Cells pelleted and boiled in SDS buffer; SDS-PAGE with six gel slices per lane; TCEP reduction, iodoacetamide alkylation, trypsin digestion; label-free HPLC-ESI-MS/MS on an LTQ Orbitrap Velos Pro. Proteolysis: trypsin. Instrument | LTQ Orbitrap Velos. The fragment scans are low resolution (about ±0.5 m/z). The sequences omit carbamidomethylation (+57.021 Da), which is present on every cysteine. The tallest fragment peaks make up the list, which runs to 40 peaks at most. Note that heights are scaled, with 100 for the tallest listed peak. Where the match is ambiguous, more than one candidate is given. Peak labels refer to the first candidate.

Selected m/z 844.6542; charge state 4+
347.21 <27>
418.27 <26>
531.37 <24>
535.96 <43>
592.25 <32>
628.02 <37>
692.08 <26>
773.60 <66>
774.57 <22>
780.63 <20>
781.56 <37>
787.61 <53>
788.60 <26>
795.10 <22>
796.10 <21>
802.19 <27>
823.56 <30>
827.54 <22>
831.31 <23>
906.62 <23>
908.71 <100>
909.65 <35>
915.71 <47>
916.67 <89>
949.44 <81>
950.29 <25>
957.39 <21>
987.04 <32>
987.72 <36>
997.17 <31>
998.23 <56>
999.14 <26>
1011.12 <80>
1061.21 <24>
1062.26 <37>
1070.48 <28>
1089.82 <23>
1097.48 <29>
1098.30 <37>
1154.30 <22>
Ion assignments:
- y3, 347.21
- y4, 418.27
- y5, 531.37
- y8, 787.61
- y15++, 823.56
- y17++, 908.71
- y20++, 1089.82
- b26+++, 949.44
- b27+++, 987.04
- y8 13C, 788.60
Peptide: AEDREAVEALLAQ[Deamidated]YGLADCVHYLGQALAGDR
Match probability: 25%
Other possibilities: AEDREAVEALLAQYGLADCVHYLGQ[Deamidated]ALAGDR 5%
Measured neutral mass: 3374.588 Da